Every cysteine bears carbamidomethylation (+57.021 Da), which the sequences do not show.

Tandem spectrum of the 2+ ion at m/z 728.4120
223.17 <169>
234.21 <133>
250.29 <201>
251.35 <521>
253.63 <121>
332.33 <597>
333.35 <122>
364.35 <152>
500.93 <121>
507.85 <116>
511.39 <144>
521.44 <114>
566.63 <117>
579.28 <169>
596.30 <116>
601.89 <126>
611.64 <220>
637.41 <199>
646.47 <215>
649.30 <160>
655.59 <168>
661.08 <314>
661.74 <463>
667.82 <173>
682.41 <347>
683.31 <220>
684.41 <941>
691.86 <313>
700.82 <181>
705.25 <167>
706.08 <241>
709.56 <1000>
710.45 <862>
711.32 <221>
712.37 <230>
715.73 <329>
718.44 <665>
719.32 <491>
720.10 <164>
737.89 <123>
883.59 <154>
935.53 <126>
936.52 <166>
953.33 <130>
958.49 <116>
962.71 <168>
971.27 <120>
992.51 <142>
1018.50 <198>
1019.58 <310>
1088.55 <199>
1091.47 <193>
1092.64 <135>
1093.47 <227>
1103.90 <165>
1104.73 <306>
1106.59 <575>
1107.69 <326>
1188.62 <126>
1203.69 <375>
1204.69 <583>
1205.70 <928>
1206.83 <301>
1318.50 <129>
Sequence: HLVSPEALDLLDK[Label:13C(6)] [99%]
PTMs: a heavy SILAC label on K13
Formula: C59[13C]6H108N16O21
Precursor error: +1.3 ppm
Bonds covered: 4 of 12
Order taken from the database: H1-L2, P5-L11, D12-K13
Assignments: 223.17 a2, 251.35 b2, 332.33 b6++ or b3-H2O, 1019.58 y9, 1088.55 y10-H2O, 1106.59 y10, 1107.69 y10 iso1, 1188.62 b11, 1205.70 y11, 1206.83 y11 iso1

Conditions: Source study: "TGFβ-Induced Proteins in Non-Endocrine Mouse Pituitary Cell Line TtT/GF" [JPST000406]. organism=Mus musculus. Enzymatic digestion was performed using trypsin. Tandem mass spectra were obtained on LTQ Orbitrap. Fragment tolerance: 0.5 m/z.